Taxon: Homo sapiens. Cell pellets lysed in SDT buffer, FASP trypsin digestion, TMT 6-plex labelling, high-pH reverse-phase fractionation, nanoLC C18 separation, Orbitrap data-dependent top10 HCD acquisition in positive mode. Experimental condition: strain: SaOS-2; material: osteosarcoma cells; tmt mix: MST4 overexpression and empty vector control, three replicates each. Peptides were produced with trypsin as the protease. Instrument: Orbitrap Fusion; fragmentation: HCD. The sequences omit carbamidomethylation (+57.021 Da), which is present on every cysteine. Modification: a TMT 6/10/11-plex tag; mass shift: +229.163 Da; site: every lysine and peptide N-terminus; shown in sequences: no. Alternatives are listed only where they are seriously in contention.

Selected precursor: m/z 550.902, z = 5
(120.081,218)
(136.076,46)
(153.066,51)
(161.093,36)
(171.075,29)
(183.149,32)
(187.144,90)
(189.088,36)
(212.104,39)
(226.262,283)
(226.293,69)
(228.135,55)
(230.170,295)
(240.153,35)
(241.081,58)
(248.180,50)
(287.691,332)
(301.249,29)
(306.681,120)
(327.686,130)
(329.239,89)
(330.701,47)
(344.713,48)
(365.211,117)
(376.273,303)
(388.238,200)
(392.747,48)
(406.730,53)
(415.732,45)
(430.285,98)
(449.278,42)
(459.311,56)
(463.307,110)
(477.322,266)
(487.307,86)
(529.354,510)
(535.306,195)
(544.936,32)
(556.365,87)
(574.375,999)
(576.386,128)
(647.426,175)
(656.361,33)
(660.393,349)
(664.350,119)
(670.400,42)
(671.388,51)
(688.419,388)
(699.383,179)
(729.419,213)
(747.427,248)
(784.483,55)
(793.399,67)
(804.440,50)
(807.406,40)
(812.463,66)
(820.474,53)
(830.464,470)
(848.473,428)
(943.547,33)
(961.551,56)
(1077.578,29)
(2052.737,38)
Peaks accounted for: 376.273 [y1 +K], 463.307 [y2 +S], 576.386 [y3 +L], 647.426 [y4 +A], 784.483 [y5 +H], 392.747 [y5(2+)], 388.238 [b2 +SA], 535.306 [b3 +F], 664.350 [b4 +E], 793.399 [b5 +E], 699.383 [y11-NH3(2+)], 120.081 [immonium F], 230.170 [intact tag]
Ranked matches:
  SAFEEEGKETADITHALSK (prob. 0.99)
Mods: only the fixed ones | Calculated mass: 2749.4743 Da | Bonds covered: 9 of 18 | Protein: Rab3 GTPase-activating protein catalytic subunit (RAB3GAP1, Q15042) | Residues: 348-366 | Protein's organism: Homo sapiens | Observed mass: 2749.474 Da | Residues the ladder does not order: S1-A2, E6-T14